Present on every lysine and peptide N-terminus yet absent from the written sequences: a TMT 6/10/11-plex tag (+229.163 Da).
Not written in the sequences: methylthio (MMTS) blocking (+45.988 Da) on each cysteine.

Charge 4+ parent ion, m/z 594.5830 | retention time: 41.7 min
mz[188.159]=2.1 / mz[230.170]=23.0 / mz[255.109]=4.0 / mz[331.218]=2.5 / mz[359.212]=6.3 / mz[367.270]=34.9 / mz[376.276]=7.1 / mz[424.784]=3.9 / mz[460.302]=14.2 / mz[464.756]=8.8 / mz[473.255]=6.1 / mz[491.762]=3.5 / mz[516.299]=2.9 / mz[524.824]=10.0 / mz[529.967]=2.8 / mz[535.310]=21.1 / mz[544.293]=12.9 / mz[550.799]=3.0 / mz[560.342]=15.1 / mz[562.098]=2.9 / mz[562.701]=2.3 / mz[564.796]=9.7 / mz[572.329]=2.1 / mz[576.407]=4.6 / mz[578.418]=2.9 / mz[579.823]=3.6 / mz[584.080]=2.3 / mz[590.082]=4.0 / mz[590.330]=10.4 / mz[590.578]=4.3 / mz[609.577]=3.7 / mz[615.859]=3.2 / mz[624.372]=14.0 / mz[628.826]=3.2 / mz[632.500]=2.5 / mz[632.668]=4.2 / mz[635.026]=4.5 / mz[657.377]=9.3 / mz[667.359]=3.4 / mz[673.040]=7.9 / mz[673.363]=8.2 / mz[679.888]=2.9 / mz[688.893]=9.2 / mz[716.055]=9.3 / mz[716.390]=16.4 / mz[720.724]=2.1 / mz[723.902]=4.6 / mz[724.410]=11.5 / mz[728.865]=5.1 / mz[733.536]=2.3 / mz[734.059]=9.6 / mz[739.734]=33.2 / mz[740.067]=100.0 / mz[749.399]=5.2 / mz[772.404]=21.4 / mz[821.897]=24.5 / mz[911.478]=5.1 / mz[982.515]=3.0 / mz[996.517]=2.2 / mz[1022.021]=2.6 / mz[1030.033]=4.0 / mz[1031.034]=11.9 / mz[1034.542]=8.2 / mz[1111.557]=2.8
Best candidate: ENAIDRAEQAEADKK
Probability correct: 0.50
Alternatives: ENALDRAEQAEADKK (confidence 0.50)
Precursor neutral mass: 2374.303 Da
Interpreted peaks, taking the likeliest candidate:
y1: 376.28
y2: 733.54
y2++: 367.27
y3++: 424.78
y4++: 460.30
y5++: 524.82
y6++: 560.34
y7++: 624.37
y8++: 688.89
y9++: 724.41
y10+++: 535.31
y13+++: 635.03
y14+++: 673.04
b1: 359.21
b2: 473.26
b3: 544.29
b4: 657.38
b5: 772.40
b6++: 464.76
b8++: 564.80
b9++: 628.83
b11++: 728.87
b13++: 821.90
b14+++: 667.36
y7-NH3++: 615.86
y8-H2O++: 679.89
b6-NH3: 911.48
b7-NH3: 982.52
b7-NH3++: 491.76
b8-NH3: 1111.56
a1: 331.22
a3: 516.30
p-H2O++++: 590.08
p-NH3++++: 590.33
intact tag: 230.17
p-NH3++++ M+1: 590.58

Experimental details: The material is from Mus musculus. Recorded for this sample: strain: C57BL/6J; material: quadriceps muscle; extract: TiO2 phosphopeptide enrichment (acetyl-lysine flow-through); sex: male; mixed groups: young, aged, aged + Corylin, pooled reference. Peptides were produced with trypsin as the protease. The peptides were measured on Orbitrap Fusion Lumos.